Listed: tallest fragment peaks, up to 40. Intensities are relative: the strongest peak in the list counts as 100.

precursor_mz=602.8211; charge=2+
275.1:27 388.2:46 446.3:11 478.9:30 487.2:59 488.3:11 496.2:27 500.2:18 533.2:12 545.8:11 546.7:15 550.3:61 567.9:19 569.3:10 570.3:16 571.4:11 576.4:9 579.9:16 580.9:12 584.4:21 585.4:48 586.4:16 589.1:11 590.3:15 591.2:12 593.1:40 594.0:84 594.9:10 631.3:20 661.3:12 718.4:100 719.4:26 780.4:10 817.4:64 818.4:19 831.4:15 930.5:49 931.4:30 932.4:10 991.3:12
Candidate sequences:
1) NC(cam)LVGQSTVVK: secure
PTMs: carbamidomethylation on C2; Molecular formula: C50H89N15O17S; Calculated monoisotopic mass: 1203.6282 Da; Precursor mass error: -0.4 ppm; Bond coverage: 7 of 10; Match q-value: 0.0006
Assigned peaks:
- b2, 275.1
- b3, 388.2
- y4, 446.3
- b4, 487.2
- b4 isotope, 488.3
- y5, 533.2
- y10^2, 545.8
- p-18^2, 594.0
- y6, 661.3
- y7, 718.4
- y7 isotope, 719.4
- y8, 817.4
- y8 isotope, 818.4
- y9, 930.5
- y9 isotope, 931.4

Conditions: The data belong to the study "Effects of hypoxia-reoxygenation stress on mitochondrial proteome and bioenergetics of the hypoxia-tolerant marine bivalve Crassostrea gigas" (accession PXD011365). Material from Magallana gigas was analysed. Protein digestion was performed with trypsin. The data were collected using CID fragmentation. Fragment m/z values are accurate only to about 0.5.